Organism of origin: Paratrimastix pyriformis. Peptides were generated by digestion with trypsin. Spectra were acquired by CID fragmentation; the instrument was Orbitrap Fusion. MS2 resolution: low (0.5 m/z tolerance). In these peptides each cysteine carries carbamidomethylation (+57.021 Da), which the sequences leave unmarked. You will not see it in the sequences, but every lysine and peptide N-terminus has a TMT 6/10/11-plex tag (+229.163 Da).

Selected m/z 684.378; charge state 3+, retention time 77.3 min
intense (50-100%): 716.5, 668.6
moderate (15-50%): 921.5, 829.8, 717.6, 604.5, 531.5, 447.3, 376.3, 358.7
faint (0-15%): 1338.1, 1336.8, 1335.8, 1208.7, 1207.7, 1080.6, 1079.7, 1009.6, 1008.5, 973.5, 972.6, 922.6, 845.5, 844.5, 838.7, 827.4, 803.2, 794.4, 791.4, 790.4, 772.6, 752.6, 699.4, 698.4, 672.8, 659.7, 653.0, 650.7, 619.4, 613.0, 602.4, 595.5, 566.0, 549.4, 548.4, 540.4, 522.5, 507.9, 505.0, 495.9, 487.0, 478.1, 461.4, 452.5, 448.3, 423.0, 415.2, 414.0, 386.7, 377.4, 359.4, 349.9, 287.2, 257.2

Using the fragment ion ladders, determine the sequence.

At charge 3+, a precursor m/z of 684.378 gives a neutral mass of 2050.112 Da.

y-ion ladder, read starting at the C-terminus, from H2O plus a proton (19.018):
y1 376.3: +357.3 = K(+229.16)
y2 447.3: +71.0 = A
y3 548.4: +101.1 = T
y4 619.4: +71.0 = A
y5 716.5: +97.1 = P
y6 844.5: +128.0 = Q
y7 972.6: +128.1 = Q
From: last y ion; to: whole peptide (MH+); difference: 1078.5 = an unassigned stretch

The b series is read from the N-terminus and starts from a proton (1.007):
b(n) 531.5: +530.5 = a gap that fits D + W, after taking off the terminal +229.16 (order open)
b(n) 790.4: +258.9 = a gap that fits C(+57.02) + V, or M + Q (order open)
b(n) 921.5: +131.1 = M
b(n) 1008.5: +87.0 = S
b(n) 1079.7: +71.2 = A
b(n) 1207.7: +128.0 = Q
b(n) 1335.8: +128.1 = Q

Together the steps give <530.5><258.9>MSAQQPATAK, with each open stretch written as its mass.

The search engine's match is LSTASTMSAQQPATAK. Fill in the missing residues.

[TMT6plex]-LST weighs 530.327, for the gap of 530.5.
AST weighs 259.117, for the gap of 258.9.
The peptide's calculated mass is 2050.113 Da.

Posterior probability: 99%
Peaks accounted for: y5 (716.5) | b11^2 (668.6) | y5+i (717.6) | b3 (531.5) | b15-H2O^2 (829.8) | y5^2 (358.7) | y1 (376.3) | y2 (447.3) | b10^2 (604.5) | b7 (921.5) | b11 (1335.8) | b14^2 (803.2) | b8^2 (505.0) | b9 (1079.7) | b8-H2O^2 (495.9) | y3 (548.4) | b9^2 (540.4) | b11+i (1336.8) | y6^2 (423.0) | b7+i (922.6) | b11-H2O^2 (659.7) | b9+i (1080.6) | y6 (844.5) | y11-H2O^2 (672.8) | y7^2 (487.0) | b13^2 (752.6) | b10 (1207.7) | y8^2 (522.5) | y5-H2O (698.4) | b8 (1008.5) | y6+i (845.5) | y1+i (377.4) | b6 (790.4) | b15^2 (838.7) | y4 (619.4) | b10+i (1208.7) | y2+i (448.3) | b10-H2O^2 (595.5) | y3+i (549.4) | y7 (972.6) | y9^2 (566.0) | y6-NH3 (827.4) | b6+i (791.4)